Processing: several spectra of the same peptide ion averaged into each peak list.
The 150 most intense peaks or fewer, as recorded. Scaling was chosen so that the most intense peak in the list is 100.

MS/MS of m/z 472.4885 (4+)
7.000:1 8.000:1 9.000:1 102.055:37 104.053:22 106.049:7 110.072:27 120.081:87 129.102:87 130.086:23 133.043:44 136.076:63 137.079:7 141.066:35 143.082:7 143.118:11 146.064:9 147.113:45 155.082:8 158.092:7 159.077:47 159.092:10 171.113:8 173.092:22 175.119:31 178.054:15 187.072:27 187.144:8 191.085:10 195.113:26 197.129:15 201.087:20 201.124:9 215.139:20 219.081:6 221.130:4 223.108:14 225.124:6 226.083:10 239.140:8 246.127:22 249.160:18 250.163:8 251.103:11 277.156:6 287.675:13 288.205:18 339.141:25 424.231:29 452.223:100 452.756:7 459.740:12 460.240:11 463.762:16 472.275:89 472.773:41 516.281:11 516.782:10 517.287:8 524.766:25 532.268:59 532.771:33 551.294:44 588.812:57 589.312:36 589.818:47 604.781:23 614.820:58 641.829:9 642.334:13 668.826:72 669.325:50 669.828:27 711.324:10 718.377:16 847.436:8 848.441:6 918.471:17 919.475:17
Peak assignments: 452.223 (b(5)); 129.102 (y(1)-H2O); 668.826 (y(10)^2+); 532.268 (y(8)^2+); 588.812 (y(9)^2+); 669.325 (y(10)^2+ M+1); 589.818 (y(9)^2+ M+2); 147.113 (y(1)); 133.043 (immonium C(cam)); 551.294 (b(6)); 589.312 (y(9)^2+ M+1); 532.771 (y(8)^2+ M+1); 424.231 (a(5)); 110.072 (immonium H); 669.828 (y(10)^2+ M+2); 339.141 (b(4)); 130.086 (y(1)-NH3); 287.675 (y(4)^2+); 711.324 (b(7))
Best candidate: HGSGIVC[Carbamidomethyl]LC[Carbamidomethyl]ITDDRRK
Assignment confidence: probable, 90%
Not ruled out: none close
Matched intensity: 43%
Bond coverage: 7 of 15
Stretches of unproven order: H1-G4, C9-D12, D13-R15

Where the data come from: The biological source of the sample is Escherichia coli. Peptides were fragmented with HCD.